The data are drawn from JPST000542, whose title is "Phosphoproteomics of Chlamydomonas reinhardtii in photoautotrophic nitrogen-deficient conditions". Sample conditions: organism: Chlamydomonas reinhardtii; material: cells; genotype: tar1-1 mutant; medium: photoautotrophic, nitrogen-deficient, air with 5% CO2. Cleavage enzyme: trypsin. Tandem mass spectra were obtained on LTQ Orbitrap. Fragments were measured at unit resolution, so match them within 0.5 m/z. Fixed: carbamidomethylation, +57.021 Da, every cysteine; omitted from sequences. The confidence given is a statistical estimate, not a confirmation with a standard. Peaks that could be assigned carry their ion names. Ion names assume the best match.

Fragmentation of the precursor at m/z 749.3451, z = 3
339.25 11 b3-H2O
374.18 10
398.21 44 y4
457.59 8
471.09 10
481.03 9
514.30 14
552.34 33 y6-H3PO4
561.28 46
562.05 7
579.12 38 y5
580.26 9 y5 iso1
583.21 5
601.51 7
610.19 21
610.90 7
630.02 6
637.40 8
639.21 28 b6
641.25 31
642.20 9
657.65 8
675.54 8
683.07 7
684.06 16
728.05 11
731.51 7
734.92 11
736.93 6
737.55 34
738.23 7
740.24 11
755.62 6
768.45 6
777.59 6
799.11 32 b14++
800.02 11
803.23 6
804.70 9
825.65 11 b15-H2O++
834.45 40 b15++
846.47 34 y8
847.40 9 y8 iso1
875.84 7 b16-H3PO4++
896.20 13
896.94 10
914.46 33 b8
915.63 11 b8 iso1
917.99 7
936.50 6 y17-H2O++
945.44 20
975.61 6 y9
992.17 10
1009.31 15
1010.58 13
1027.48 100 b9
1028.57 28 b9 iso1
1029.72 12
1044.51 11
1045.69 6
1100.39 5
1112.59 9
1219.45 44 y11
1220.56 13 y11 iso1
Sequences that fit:
1. EVQPNAQFLPM(+15.99)EPVAT(+79.97)PPGQ: 90%
PTMs: oxidation on M11 and phosphorylation on T16
Elemental formula: C96H149N24O34PS
Monoisotopic mass: 2245.0126 Da
Precursor mass error: +0.4 ppm
Matched intensity: 52%
Bonds covered: 8 of 19
Measured neutral mass: 2245.013 Da